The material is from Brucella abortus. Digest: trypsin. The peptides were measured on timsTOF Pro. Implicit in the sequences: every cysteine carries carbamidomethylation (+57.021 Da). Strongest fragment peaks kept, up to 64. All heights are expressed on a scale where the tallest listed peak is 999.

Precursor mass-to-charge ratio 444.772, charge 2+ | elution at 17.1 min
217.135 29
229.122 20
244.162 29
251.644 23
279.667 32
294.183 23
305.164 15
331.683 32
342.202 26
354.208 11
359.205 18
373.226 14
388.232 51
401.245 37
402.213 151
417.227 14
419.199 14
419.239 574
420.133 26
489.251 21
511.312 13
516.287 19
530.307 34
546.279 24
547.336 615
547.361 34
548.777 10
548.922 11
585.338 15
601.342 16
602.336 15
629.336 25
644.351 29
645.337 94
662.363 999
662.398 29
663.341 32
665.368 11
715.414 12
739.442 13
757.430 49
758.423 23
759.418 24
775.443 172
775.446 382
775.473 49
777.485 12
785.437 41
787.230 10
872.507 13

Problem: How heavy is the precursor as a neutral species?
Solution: 887.529 Da, where the mass equals 2 times (m/z − 1.00728).

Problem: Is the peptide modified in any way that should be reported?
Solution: Negative.

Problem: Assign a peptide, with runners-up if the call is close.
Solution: IIDKPFR
Certainty: secure

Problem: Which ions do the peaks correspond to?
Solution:
* 662.363 = y5
* 547.336 = y4
* 419.239 = y3
* 775.446 = y6
* 402.213 = y3-NH3
* 645.337 = y5-NH3
* 757.430 = y6-H2O
* 530.307 = y4-NH3
* 331.683 = y5++
* 644.351 = y5-H2O
* 342.202 = b3
* 758.423 = y6-NH3
* 305.164 = y2-NH3
* 373.226 = internal KPF

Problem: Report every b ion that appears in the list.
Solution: b3.

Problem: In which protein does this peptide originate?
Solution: Cyclic beta 1-2 glucan synthetase (BruAb1_0108, Q57FR0), residues 1557 to 1563.